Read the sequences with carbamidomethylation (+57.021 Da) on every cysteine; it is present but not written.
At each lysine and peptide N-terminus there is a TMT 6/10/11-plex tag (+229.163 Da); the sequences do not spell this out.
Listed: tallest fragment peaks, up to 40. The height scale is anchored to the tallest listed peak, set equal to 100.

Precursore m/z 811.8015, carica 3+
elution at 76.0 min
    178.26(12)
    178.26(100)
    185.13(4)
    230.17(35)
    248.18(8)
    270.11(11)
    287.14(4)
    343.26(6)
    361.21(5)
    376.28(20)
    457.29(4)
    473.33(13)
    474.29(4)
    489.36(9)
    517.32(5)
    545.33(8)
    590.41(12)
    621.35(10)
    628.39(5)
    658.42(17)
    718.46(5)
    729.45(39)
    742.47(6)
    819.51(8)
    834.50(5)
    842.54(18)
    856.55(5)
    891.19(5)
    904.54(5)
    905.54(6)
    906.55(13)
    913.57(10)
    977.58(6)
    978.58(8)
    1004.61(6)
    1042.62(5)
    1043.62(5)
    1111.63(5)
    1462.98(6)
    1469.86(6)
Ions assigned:
- cleaved tag, 230.17
- int SAQ, 287.14
- b1, 361.21
- y1, 376.28
- b2, 474.29
- y2, 489.36
- b3, 545.33
- y3, 590.41
- b4, 658.42
- y4, 718.46
- b5, 729.45
- y5, 819.51
- b6, 842.54
- y6, 906.55
- b7, 913.57
- y7, 977.58
- b8, 1042.62
- b8 isotope, 1043.62
- b9-H2O, 1111.63
Interpretation: MLALALAESAQQASTQTLK [99%]
Modified residues: only the fixed ones; Formula: C100[13C]8H187N25[15N]2O33S; Calculated mass: 2432.3714 Da; Error: +4.6 ppm; Bond coverage: 15 of 18; Measured neutral mass: 2432.383 Da; Residues the ladder does not order: S9-Q12

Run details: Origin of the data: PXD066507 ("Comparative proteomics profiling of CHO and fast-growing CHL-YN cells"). Source species: Cricetulus griseus. Sample conditions: tmt channels: CHO-K1-IgG cells, CHL-YN-IgG cells, lung tissue (triplicates); fraction: 23. Protein cleavage by trypsin. Acquisition details: instrument Orbitrap Fusion Lumos, fragmentation HCD.